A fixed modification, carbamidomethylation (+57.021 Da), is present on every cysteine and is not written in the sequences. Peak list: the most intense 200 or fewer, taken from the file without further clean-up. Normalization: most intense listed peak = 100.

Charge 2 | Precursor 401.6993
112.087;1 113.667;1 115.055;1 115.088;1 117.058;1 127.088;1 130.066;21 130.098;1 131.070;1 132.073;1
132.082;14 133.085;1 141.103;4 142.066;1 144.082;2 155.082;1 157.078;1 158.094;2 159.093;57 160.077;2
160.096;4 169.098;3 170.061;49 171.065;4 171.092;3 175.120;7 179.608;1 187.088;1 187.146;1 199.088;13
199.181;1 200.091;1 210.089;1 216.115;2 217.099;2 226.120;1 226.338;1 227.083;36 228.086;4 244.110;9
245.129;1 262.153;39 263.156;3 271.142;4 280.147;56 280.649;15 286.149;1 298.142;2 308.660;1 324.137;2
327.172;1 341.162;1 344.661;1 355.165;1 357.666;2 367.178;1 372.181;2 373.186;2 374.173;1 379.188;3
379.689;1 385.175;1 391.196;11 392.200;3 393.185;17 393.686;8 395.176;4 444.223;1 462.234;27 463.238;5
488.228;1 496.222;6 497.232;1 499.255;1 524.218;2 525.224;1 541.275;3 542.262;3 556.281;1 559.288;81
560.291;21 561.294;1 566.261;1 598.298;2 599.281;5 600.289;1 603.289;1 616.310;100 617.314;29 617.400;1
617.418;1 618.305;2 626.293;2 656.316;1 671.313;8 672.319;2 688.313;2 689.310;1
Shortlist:
1) WGPAESR - 0.99
Modified residues: none
Elemental formula: C35H51N11O11
Theoretical neutral mass: 801.3770 Da
Precursor error: +8.8 ppm
Matched intensity: 72%
Bond coverage: 6 of 6
Taxon: Homo sapiens
Neutral mass: 801.384 Da
Order taken from the database: none
Annotated peaks: 112.087 [imm. R-NH3], 127.088 [int GP-CO], 141.103 [int PA-CO], 155.082 [int GP], 158.094 [y1-NH3], 159.093 [imm. W], 160.096 [imm. W isotope], 169.098 [int PA], 175.120 [y1], 216.115 [a2], 226.120 [int GPA], 244.110 [b2], 245.129 [y2-NH3], 262.153 [y2], 263.156 [y2 isotope], 271.142 [y5-H2O++], 280.147 [y5++], 280.649 [y5++ isotope], 298.142 [int PAE], 308.660 [y6++], 341.162 [b3], 355.165 [int GPAE], 373.186 [y3-H2O], 374.173 [y3-NH3], 385.175 [int PAES], 391.196 [y3], 392.200 [y3 isotope], 393.185 [precursor-NH3++], 393.686 [precursor-NH3++ isotope], 444.223 [y4-H2O], 462.234 [y4], 463.238 [y4 isotope], 541.275 [y5-H2O], 542.262 [y5-NH3], 559.288 [y5], 560.291 [y5 isotope], 561.294 [y5 2nd isotope], 598.298 [y6-H2O], 599.281 [y6-NH3], 600.289 [y6-NH3 isotope], 616.310 [y6], 617.314 [y6 isotope]

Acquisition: Species sampled: Homo sapiens. Digestion of the proteins employed trypsin. How were the ions fragmented? By HCD.